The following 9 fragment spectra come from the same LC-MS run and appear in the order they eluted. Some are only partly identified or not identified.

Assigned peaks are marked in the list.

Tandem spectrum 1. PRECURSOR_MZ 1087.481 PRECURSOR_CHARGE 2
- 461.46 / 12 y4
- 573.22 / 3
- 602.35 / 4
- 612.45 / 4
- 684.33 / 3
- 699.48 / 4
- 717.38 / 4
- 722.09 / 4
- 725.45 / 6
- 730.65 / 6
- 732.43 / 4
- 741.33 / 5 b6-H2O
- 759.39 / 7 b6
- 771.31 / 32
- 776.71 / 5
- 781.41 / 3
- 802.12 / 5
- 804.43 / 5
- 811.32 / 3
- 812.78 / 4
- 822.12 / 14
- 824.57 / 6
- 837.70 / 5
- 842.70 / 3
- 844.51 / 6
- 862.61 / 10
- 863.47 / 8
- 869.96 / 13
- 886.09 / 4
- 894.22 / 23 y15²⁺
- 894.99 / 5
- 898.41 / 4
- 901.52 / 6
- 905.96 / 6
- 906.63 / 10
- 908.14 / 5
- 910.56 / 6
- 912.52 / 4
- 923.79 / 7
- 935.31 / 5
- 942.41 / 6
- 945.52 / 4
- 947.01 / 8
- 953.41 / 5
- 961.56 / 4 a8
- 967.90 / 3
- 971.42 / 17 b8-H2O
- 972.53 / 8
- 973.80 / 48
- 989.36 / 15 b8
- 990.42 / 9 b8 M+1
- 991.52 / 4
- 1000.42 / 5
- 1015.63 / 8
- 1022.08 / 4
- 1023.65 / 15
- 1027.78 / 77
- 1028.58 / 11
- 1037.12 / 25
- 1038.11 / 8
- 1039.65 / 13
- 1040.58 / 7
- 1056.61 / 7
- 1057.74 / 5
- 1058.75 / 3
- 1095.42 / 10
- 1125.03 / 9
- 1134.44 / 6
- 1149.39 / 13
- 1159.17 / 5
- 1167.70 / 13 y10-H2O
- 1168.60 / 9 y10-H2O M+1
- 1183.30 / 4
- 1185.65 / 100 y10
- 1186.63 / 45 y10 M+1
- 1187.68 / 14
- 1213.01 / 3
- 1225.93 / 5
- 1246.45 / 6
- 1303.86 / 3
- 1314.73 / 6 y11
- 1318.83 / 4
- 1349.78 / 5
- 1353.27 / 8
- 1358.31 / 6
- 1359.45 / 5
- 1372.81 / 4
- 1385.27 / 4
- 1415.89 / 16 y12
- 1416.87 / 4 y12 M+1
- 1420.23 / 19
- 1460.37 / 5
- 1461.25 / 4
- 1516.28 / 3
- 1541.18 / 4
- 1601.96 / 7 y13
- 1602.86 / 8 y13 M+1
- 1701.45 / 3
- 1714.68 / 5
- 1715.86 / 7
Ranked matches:
* C(pyrocam)EDGKWTEPPKC(cam)IEGQEK (confidence 85%)
* something else (confidence 15%)
Intensity explained: 31%
Bond coverage: 6 of 17
Protein: Coagulation factor XIII B chain (F13B, P05160)
Measured neutral mass: 2172.947 Da

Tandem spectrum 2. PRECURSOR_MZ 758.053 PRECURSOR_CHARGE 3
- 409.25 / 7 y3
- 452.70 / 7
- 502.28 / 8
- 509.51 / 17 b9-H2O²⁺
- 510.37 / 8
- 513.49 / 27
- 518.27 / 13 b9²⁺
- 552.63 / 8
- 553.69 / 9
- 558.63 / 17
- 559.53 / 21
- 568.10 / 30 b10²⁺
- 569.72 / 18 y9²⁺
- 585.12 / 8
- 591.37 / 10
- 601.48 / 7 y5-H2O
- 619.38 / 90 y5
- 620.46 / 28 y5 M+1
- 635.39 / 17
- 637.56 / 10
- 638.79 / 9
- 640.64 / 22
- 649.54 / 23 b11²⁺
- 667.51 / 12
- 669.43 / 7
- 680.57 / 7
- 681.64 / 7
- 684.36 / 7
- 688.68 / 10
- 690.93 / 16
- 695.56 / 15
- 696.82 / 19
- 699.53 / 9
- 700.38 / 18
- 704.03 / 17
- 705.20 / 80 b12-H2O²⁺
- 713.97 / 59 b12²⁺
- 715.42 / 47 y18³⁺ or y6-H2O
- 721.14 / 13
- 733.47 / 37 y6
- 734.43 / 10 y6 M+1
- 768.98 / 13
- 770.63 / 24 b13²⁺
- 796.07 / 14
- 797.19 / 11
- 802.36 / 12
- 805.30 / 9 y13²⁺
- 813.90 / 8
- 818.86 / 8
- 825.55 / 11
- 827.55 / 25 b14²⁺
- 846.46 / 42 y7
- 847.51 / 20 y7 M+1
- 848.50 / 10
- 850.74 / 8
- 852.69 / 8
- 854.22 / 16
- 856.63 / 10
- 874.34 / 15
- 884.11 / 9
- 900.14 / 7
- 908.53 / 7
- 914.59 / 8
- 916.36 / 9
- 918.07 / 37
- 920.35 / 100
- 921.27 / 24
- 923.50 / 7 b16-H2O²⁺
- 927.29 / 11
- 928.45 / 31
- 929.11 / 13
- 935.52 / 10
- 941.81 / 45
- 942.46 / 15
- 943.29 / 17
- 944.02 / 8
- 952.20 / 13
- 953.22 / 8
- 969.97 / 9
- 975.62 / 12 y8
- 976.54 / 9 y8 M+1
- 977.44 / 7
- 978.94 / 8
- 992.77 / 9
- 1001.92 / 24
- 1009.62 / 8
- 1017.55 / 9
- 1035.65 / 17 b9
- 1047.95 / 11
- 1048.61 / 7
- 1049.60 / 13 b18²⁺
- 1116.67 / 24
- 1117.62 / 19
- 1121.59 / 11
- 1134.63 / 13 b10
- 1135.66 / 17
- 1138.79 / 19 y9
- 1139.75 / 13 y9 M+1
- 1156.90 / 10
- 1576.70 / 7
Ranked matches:
* EGAIHREELVYELNPLD(-h2o)HR (confidence 85%)
* something else (confidence 15%)
Formula: C100H154N30O31
Intensity explained: 40%
Bond coverage: 9 of 18
Measured neutral mass: 2271.137 Da

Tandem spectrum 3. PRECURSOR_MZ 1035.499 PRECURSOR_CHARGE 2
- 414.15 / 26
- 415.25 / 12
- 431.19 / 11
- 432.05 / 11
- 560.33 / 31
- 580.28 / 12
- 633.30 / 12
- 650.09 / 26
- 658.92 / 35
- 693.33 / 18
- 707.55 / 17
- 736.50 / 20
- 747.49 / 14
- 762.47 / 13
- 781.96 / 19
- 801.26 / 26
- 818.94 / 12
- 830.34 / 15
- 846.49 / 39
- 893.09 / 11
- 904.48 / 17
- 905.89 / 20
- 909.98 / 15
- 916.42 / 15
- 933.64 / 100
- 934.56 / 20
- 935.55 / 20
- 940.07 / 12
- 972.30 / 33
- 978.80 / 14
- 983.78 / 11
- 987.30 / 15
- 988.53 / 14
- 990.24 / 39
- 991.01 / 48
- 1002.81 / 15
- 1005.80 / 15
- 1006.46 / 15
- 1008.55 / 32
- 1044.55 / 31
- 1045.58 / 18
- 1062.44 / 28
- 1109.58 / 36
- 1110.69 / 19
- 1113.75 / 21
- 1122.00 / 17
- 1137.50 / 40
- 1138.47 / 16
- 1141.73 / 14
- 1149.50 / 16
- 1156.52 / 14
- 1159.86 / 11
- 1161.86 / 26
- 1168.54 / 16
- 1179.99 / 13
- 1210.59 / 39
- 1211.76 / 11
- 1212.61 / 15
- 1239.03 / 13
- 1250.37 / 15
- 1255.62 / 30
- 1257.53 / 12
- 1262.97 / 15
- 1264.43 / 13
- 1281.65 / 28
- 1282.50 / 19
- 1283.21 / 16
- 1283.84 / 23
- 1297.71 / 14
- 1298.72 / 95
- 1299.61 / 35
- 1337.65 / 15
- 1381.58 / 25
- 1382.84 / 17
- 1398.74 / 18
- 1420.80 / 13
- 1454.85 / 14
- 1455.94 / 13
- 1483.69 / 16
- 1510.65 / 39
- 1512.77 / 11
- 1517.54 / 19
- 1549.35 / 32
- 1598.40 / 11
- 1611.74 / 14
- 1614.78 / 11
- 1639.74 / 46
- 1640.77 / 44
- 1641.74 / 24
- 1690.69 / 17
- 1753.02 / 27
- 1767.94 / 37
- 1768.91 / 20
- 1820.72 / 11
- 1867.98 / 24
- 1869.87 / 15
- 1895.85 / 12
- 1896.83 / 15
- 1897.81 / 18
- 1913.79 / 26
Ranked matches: no reliable match
Measured neutral mass: 2068.983 Da

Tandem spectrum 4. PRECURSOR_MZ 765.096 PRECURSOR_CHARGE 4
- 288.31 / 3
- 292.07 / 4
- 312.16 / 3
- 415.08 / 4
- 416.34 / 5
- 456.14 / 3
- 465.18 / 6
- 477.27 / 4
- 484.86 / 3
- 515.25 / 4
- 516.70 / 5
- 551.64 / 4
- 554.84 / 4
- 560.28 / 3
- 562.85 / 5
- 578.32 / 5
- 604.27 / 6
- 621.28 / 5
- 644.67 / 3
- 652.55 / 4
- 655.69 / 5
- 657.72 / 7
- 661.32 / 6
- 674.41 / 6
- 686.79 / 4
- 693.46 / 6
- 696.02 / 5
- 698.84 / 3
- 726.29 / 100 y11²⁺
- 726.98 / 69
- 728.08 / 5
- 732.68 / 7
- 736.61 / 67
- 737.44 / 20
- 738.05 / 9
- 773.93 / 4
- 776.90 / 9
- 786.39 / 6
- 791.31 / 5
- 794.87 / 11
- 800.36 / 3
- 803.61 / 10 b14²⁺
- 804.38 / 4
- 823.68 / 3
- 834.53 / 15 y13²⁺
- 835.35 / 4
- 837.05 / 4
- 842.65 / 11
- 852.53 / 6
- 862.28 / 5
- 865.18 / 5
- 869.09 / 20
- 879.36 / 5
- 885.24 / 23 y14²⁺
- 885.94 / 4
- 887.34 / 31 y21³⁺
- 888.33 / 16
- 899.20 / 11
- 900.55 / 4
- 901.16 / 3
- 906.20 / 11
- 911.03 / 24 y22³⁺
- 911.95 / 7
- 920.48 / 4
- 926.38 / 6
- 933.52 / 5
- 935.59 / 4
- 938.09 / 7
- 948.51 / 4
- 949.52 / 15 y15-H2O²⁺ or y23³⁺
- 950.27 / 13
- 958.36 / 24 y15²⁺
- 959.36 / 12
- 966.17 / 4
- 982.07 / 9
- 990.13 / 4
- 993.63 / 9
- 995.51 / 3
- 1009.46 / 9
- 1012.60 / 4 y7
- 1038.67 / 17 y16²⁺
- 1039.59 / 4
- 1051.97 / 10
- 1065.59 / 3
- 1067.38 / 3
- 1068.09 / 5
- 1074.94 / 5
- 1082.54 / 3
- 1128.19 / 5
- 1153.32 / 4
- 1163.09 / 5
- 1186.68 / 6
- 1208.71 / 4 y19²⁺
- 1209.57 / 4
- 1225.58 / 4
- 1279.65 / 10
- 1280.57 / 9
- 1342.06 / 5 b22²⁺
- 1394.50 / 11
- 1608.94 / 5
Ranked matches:
* NPDADKGPWC(cam)FTTDPSVRWEYC(cam)NLK with an M+1 precursor (confidence 70%)
* N(deam)PDADKGPWC(cam)FTTDPSVRWEYC(cam)NLK (confidence 20%)
* something else (confidence 10%)
The extra dalton could be deamidation or an isotope peak.
Protein: Plasminogen (PLG, P00747)
Measured neutral mass: 3056.355 Da (M+1 peak)

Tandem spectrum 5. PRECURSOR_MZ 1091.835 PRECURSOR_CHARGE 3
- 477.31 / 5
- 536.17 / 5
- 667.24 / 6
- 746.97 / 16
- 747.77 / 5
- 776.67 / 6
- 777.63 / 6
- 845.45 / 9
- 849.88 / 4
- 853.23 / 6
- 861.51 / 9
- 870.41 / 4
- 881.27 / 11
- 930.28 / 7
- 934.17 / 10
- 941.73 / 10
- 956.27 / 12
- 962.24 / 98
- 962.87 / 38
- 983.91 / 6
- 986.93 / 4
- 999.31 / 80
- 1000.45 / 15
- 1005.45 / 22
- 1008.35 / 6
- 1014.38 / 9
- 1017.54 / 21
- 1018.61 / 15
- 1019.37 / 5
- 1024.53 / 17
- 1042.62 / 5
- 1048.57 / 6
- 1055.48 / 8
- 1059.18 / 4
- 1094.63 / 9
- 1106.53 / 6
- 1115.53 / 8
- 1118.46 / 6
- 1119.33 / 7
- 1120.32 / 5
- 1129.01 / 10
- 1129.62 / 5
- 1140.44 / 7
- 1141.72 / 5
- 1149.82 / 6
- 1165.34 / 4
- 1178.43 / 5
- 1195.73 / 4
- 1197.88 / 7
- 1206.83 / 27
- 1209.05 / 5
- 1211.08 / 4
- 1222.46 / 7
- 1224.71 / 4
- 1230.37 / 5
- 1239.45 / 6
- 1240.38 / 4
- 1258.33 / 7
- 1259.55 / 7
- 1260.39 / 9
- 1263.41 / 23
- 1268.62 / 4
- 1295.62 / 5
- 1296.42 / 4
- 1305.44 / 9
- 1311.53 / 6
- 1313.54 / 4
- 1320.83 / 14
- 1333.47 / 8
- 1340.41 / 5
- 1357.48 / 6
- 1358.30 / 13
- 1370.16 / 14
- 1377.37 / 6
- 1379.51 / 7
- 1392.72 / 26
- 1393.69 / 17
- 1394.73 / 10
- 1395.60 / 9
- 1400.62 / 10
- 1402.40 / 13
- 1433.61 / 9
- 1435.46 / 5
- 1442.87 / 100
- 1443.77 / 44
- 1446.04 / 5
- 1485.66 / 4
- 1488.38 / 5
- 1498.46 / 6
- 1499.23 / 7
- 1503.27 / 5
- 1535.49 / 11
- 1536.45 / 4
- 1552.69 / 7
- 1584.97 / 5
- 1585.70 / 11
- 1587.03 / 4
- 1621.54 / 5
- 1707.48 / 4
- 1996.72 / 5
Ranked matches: unidentified
Measured neutral mass: 3272.483 Da

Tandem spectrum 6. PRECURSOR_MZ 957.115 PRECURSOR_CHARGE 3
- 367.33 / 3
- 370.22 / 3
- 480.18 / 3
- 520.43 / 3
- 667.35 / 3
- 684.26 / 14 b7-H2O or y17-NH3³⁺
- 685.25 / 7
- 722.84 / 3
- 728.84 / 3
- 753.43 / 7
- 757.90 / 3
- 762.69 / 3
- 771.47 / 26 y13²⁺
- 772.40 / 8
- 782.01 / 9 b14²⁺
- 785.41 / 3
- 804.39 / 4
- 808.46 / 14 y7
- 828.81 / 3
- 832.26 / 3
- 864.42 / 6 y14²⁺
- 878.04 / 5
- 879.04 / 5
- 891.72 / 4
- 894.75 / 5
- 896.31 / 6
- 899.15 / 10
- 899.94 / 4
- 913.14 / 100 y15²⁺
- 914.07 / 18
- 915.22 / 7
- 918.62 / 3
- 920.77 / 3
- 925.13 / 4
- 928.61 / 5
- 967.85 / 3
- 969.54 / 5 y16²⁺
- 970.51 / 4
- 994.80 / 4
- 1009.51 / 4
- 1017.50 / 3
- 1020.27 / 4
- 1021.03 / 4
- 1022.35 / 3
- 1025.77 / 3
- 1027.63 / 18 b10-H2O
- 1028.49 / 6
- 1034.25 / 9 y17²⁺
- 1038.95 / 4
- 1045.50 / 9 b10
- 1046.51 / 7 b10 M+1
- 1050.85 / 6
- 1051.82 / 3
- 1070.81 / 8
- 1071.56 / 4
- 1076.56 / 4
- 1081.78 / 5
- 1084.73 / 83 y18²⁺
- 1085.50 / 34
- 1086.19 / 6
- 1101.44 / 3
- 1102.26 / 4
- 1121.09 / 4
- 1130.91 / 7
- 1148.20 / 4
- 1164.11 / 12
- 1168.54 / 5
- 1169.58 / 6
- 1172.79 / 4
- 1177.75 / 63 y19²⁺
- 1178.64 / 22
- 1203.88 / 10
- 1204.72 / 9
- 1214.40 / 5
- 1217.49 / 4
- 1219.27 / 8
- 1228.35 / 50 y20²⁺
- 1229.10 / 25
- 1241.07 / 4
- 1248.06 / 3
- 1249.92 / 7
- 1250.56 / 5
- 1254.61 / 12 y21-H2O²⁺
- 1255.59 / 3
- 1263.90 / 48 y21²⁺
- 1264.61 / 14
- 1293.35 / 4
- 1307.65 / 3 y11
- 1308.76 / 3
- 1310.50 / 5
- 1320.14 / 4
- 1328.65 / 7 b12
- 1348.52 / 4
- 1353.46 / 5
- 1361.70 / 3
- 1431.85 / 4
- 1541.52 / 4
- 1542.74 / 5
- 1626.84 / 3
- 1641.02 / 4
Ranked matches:
* SGAQATWTELPWPHEK(fo)VDGALC(cam)MEK (confidence 55%)
* something else (confidence 45%)
Measured neutral mass: 2868.323 Da

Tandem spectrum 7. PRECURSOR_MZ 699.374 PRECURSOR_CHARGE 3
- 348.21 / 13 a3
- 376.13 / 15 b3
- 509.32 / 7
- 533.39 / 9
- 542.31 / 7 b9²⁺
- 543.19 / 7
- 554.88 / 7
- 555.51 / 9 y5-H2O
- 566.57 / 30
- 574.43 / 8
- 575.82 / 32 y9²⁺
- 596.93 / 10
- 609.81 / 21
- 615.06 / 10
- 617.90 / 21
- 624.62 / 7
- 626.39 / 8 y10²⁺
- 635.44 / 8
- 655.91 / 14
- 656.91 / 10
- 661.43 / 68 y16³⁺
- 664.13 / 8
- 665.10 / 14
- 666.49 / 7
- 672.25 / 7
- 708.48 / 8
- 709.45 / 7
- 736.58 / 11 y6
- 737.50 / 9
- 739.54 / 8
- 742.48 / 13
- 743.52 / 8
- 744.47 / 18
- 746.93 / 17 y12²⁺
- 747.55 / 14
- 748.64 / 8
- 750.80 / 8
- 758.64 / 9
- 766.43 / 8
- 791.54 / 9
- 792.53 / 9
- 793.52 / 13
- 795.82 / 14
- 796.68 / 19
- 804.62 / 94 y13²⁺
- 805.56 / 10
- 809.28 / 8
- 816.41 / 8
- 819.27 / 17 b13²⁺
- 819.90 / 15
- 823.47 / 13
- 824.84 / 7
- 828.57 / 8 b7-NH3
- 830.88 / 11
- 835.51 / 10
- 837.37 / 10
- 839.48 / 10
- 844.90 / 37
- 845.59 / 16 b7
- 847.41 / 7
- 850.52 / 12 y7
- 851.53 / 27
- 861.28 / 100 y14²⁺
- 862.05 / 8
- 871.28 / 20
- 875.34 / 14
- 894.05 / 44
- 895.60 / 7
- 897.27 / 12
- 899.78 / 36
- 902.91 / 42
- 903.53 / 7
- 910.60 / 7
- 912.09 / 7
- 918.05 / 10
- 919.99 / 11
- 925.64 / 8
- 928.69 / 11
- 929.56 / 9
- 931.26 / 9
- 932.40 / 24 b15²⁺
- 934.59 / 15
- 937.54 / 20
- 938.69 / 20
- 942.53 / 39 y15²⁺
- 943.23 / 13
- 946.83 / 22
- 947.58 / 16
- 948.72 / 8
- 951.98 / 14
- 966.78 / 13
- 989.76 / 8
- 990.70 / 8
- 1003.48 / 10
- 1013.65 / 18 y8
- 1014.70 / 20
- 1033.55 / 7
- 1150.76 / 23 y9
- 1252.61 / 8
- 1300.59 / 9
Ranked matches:
* (fo)-SPYIDKITHYNYLILSK (confidence 65%)
* S(fo)PYIDKITHYNYLILSK (confidence 20%)
* something else (confidence 15%)
The site of the modification is ambiguous.
Protein: Complement C5 (C5, P01031)
Measured neutral mass: 2095.100 Da

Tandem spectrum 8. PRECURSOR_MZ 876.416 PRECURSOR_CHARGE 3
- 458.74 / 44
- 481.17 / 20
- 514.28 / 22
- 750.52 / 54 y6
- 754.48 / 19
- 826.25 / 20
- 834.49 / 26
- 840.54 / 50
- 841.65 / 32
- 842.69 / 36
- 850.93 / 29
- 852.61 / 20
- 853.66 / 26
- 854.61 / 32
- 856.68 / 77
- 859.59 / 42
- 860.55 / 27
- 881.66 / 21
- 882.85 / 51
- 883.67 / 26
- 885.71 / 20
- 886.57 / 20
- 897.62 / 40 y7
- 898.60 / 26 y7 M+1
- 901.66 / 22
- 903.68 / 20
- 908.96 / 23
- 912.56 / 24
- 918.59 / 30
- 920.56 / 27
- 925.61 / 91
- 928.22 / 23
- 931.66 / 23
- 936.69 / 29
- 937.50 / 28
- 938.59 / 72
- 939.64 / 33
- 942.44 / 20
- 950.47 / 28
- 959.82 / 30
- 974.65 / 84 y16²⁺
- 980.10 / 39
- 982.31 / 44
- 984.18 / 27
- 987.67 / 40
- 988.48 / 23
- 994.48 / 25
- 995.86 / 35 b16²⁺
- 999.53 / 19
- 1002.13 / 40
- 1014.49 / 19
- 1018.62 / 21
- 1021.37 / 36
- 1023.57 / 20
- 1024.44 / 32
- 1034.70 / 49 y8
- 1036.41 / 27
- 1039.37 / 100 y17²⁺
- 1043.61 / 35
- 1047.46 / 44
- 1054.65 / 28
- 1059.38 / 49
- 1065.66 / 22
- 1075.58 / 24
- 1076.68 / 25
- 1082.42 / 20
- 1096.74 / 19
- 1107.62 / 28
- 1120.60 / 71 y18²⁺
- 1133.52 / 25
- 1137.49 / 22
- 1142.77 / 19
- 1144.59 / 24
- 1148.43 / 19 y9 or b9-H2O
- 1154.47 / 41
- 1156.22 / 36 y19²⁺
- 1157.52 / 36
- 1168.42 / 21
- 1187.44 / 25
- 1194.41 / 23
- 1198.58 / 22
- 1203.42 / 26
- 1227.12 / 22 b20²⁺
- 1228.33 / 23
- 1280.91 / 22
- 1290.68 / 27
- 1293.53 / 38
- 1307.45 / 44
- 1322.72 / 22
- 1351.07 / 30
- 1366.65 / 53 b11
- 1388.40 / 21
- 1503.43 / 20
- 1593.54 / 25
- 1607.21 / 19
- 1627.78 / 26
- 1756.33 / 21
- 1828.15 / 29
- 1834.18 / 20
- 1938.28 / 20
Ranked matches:
* (fo)-C(cam)QAYESNRESLLNHFLYEVAR (confidence 85%)
* something else (confidence 15%)
Formula: C114H171N33O37S
Intensity explained: 19%
Bond coverage: 10 of 20
Protein: Afamin (AFM, P43652)
Measured neutral mass: 2626.226 Da

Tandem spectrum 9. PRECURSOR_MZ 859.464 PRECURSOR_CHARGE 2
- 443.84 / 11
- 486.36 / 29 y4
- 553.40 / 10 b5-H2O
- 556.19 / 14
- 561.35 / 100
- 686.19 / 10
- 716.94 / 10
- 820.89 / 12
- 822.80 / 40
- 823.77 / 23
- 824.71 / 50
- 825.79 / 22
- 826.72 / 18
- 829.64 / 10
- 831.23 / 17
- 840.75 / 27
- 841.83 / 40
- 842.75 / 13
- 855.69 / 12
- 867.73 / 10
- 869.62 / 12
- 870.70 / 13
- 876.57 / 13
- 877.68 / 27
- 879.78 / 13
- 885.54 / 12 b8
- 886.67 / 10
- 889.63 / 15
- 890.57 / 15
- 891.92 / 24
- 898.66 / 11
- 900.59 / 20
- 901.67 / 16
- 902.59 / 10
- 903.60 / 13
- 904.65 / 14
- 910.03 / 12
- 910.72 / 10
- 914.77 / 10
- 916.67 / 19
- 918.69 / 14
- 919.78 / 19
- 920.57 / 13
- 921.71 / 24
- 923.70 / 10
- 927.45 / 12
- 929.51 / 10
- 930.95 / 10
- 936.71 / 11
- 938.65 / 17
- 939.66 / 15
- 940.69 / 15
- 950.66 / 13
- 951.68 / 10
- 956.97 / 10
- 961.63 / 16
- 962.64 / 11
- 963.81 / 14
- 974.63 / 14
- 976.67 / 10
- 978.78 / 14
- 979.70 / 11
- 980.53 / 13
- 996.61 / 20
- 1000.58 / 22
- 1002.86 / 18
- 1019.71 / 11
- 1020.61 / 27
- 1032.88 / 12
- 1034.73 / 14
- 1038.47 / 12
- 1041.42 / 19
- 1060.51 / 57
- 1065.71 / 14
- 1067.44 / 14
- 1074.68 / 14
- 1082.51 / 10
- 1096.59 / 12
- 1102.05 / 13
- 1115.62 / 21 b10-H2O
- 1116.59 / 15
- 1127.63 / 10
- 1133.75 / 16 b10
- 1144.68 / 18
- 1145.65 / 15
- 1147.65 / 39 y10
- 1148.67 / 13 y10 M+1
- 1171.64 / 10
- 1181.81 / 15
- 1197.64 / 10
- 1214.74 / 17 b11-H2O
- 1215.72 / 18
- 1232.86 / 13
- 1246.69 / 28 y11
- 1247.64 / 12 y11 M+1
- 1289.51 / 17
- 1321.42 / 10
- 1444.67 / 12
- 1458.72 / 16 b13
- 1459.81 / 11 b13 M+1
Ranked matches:
* (fo)-MKALVEQGFTVPEIK (confidence 25%)
* MK(fo)ALVEQGFTVPEIK (confidence 5%)
* something else (confidence 70%)
The site of the modification is ambiguous.
Measured neutral mass: 1716.913 Da

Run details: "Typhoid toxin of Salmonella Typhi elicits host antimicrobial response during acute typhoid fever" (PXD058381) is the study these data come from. Material from Homo sapiens was analysed. Conditions of this sample: material: blood plasma, immunodepleted of 14 abundant proteins. Cleaved with trypsin. Spectra were acquired by CID fragmentation; the instrument was LTQ Orbitrap Elite. Fragment m/z values are accurate only to about 0.5.